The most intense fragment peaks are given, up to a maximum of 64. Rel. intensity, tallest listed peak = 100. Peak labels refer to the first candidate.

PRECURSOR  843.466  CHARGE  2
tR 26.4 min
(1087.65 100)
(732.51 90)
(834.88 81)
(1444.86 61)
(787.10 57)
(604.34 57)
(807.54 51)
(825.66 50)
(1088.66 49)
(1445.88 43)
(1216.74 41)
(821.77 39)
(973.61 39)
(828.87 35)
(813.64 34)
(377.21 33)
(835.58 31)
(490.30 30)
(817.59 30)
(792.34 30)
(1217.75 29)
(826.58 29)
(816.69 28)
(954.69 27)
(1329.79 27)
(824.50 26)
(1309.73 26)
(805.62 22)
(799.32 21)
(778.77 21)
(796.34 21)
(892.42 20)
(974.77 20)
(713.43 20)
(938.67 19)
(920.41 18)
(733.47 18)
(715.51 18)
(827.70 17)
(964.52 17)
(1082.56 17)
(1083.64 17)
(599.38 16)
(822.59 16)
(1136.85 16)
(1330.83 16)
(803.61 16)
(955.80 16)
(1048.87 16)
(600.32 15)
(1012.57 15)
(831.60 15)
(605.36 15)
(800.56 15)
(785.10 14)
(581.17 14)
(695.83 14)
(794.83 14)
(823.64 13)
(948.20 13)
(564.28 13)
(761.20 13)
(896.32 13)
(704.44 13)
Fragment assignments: {"y3 +TTR": 377.21, "y4 +L": 490.30, "y5 +N": 604.34, "y6 +Q": 732.51, "y8 +QI": 973.61, "y9 +N": 1087.65, "y10 +E": 1216.74, "y11 +L": 1329.79, "y12 +D": 1444.86, "y13++ +K": 787.10, "b5": 599.38, "b6 +N": 713.43, "b8 +QI": 954.69, "b9 +Q": 1082.56, "b11 +NL": 1309.73, "y6-NH3": 715.51, "b7-NH3": 824.50, "p-H2O++": 834.88, "y5 M+1": 605.36, "y6 M+1": 733.47, "b8 M+1": 955.80, "y8 M+1": 974.77, "y9 M+1": 1088.66, "y10 M+1": 1217.75, "y11 M+1": 1330.83, "y12 M+1": 1445.88}
Potential peptides:
  LKDLENQIQNLTTR: 99%
PTMs: none; Cleavages seen: 10 of 13; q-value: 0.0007; Source protein: Protein GrpE (grpE, Q4AAT8); Residues: 64-77

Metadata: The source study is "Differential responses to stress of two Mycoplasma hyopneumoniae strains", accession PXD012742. Organisms in this study: Mesomycoplasma hyopneumoniae J and Mesomycoplasma hyopneumoniae 7448. Experimental condition: strain: 7448; treatment: control (no stress). Peptides were produced with trypsin as the protease. Spectra were recorded on LTQ Orbitrap Elite using CID fragmentation. Fragments were measured at unit resolution, so match them within 0.5 m/z.